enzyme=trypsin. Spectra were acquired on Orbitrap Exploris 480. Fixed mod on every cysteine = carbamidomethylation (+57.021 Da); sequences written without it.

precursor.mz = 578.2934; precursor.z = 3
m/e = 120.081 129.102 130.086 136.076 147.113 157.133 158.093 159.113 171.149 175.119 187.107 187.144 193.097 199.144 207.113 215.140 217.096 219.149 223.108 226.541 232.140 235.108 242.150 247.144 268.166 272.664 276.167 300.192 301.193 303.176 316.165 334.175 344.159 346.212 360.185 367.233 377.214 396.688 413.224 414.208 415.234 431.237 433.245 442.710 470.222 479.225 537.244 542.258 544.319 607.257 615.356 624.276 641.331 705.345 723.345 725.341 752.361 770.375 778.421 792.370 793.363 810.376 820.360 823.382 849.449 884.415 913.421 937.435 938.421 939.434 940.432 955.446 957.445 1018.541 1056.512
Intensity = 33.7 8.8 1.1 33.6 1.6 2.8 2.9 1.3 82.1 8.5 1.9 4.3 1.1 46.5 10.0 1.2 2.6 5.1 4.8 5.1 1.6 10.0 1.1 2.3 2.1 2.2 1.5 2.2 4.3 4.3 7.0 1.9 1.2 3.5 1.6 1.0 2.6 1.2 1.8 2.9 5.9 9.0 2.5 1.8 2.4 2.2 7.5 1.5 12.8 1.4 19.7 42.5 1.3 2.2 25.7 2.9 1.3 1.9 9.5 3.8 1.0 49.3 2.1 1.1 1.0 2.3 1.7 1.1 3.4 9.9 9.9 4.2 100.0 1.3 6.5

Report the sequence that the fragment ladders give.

The precursor ion at m/z 578.2934 carries charge 3+, so its neutral mass is 1731.858 Da.

For the y series, read from the C-terminus and start from water plus a proton (19.018):
y1 175.119: +156.101 = R
y2 232.140: +57.021 = G
y3 303.176: +71.036 = A
y4 431.237: +128.061 = Q
y5 544.319: +113.082 = L/I
y6 615.356: +71.037 = A
y7 778.421: +163.065 = Y
y8 849.449: +71.028 = A
Final y -> MH+: 883.42 = a gap, left open

b ladder, starting at 1.007 for a proton, read from the N-terminus:
b? 542.258: +541.251 = a gap, left open
b? 641.331: +99.073 = V
b? 770.375: +129.044 = E
b? 884.415: +114.040 = N
b? 955.446: +71.031 = A

These singly charged ions give only part of the sequence: <541.251>VENAYALQAGR. Any L could be I.

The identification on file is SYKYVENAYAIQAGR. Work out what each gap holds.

SYKY accounts for the 541.251 gap (calc. 541.254).
The whole peptide comes to 1731.858 Da, against 1731.858 measured.

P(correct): 99%
Peaks accounted for: 136.076 -> immonium Y, 158.093 -> y(1)-NH3, 175.119 -> y(1), 223.108 -> a(2), 232.140 -> y(2), 272.664 -> y(5)++, 303.176 -> y(3), 413.224 -> y(4)-H2O, 414.208 -> y(4)-NH3, 431.237 -> y(4), 442.710 -> b(7)++, 542.258 -> b(4), 544.319 -> y(5), 615.356 -> y(6), 641.331 -> b(5), 752.361 -> b(6)-H2O, 770.375 -> b(6), 778.421 -> y(7), 849.449 -> y(8), 884.415 -> b(7), 937.435 -> b(8)-H2O, 938.421 -> b(8)-NH3, 955.446 -> b(8)
Likely also present: VVFSVSCTTR (2+, m/z 578.29): 199.144 -> b(2), 276.167 -> y(2), 346.212 -> b(3), 377.214 -> y(3), 433.245 -> b(4), 537.244 -> y(4), 624.276 -> y(5), 723.345 -> y(6), 810.376 -> y(7), 957.445 -> y(8), 1056.512 -> y(9)